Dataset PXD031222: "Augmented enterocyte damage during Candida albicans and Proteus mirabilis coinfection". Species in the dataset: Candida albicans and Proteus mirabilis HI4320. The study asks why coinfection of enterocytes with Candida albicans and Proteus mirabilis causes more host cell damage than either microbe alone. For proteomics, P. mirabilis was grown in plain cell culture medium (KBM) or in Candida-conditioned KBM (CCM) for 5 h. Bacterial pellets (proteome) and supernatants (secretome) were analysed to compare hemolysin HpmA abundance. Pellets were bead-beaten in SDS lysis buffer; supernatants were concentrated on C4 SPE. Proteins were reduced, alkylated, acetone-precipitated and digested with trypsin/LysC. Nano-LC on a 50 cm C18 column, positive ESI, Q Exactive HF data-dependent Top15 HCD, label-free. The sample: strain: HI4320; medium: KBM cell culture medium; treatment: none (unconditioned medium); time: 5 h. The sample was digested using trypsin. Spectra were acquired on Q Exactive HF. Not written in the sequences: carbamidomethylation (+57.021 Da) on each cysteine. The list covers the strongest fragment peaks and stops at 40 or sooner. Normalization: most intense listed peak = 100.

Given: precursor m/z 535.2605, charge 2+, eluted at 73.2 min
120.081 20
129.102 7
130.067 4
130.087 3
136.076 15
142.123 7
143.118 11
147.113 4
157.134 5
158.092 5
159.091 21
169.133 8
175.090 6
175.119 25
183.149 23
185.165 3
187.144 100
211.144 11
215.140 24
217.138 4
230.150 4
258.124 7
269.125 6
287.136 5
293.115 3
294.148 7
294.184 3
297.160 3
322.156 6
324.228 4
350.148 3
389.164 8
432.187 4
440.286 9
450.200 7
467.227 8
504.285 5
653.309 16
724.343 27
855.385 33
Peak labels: immonium Y = 136.076 | y1-NH3 = 158.092 | immonium W = 159.091 | y1 = 175.119 | a2 = 187.144 | b2 = 215.140 | internal AW = 258.124 | y2-NH3 = 287.136 | internal YE = 293.115 | internal MAW = 389.164 | y3-NH3 = 450.200 | y3 = 467.227 | y4 = 653.309 | y5 = 724.343 | y6 = 855.385
Potential peptides:
- TLMAWYER (high)
Modified residues: none
Theoretical neutral mass: 1068.5063 Da
Precursor error: +0.2 ppm
Explained intensity: 64%
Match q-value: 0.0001
Source protein: Cyclopropane-fatty-acyl-phospholipid synthase (cfa, B4EWN2)
Neutral mass: 1068.506 Da